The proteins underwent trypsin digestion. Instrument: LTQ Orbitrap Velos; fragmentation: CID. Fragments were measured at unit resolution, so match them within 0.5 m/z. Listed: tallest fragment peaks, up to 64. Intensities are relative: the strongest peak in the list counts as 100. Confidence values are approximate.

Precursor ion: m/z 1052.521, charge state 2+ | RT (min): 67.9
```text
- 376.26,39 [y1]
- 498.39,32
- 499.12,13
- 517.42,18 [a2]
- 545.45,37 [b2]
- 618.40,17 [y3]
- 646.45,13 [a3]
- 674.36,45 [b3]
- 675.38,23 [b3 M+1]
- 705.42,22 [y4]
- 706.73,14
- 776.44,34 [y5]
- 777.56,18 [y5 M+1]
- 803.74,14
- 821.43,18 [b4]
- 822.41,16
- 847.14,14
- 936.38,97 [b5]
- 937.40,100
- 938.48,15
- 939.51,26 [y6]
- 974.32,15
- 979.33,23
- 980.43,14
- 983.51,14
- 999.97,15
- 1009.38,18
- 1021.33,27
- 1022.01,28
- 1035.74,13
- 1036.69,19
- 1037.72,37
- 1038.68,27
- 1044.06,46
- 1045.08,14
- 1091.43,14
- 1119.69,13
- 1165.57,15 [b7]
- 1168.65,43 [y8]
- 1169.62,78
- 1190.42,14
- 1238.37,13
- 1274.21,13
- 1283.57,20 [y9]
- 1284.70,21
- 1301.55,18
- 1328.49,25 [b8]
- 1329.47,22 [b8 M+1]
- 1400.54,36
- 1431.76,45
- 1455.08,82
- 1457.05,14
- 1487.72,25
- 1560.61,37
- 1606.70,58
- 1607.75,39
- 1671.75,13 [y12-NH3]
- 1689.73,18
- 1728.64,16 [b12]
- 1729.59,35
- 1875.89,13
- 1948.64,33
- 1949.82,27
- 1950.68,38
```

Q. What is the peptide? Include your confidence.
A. (tmt)-WEEFDDNYASLEK(tmt) (99%)

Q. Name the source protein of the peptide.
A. Nesprin-2 (Syne2, Q6ZWQ0), residues 4826 to 4838.

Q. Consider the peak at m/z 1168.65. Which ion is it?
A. The ion y8 gives the peak at m/z 1168.65; it corresponds to the last 8 residues (DNYASLEK), charge 1+.

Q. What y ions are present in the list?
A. y1, y3, y4, y5, y6, y8 and y9.

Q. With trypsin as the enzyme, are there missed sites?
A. None were missed.